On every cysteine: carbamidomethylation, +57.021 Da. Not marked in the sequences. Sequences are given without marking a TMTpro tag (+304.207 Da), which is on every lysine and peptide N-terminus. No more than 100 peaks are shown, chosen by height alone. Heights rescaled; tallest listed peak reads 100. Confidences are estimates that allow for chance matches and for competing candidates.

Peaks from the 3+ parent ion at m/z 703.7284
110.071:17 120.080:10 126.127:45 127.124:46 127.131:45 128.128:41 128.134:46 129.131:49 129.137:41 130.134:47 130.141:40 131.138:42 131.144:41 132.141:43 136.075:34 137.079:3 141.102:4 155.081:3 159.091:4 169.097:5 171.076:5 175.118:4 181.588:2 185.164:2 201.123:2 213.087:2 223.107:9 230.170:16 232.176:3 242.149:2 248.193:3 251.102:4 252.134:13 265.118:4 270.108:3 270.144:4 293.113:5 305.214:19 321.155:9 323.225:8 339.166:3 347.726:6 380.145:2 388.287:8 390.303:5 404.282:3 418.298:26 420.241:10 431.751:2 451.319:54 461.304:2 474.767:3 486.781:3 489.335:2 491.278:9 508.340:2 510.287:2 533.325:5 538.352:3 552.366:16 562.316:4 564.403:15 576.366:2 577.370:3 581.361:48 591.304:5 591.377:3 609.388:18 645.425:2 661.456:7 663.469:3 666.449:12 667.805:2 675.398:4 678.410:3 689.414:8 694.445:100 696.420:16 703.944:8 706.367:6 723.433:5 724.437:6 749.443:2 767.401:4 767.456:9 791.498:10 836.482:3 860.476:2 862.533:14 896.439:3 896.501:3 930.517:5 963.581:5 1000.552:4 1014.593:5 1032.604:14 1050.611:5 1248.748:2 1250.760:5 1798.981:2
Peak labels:
- 694.45: b3
- 451.32: y1
- 129.13: reporter ion
- 581.36: b2
- 130.13: reporter ion
- 128.13: reporter ion
- 127.12: reporter ion
- 127.13: reporter ion
- 126.13: reporter ion
- 132.14: reporter ion
- 131.14: reporter ion
- 129.14: reporter ion
- 131.14: reporter ion
- 128.13: reporter ion
- 130.14: reporter ion
- 136.08: Y immonium
- 418.30: b1
- 305.21: whole tag
- 609.39: y3
- 696.42: y4
- 552.37: y2
- 862.53: b5
- 1032.60: b7-H2O
- 252.13: internal PAT-H2O
- 666.45: a3
- 791.50: b4
- 223.11: internal SY-CO
- 767.46: y5
- 390.30: a1
- 169.10: internal PA
- 293.11: internal YE
- 963.58: b6
- 1050.61: b7
- 141.10: internal PA-CO
- 270.14: internal PAT
- 265.12: internal YE-CO
- 251.10: internal SY
- 678.41: y4-H2O
- 137.08: Y immonium iso1
- 896.50: y6
- 591.38: y3-H2O
- 749.44: y5-H2O
- 380.15: internal SYE
Proposed sequence: LYLPATSYEASGTK
Confidence in the match: 0.99
Matched intensity: 78%
Cleavages seen: 13 of 13
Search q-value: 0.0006
Protein match: Leucine-rich repeat-containing protein 41 (Lrrc41, Q8K1C9)
Location: 340-353
Taxon: Mus musculus
Observed mass: 2108.163 Da
Residues the ladder does not order: none

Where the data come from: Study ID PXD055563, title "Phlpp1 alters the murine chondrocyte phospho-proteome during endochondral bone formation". Sample from Mus musculus. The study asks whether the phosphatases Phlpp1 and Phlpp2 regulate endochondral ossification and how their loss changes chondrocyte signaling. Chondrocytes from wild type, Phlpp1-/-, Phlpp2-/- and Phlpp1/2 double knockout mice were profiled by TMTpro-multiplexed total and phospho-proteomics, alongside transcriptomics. Recorded for this sample: material: chondrocytes; extract: total protein (unenriched); fraction: 03. Enzyme used for proteolysis: trypsin. The instrument in this experiment was Orbitrap Fusion Lumos.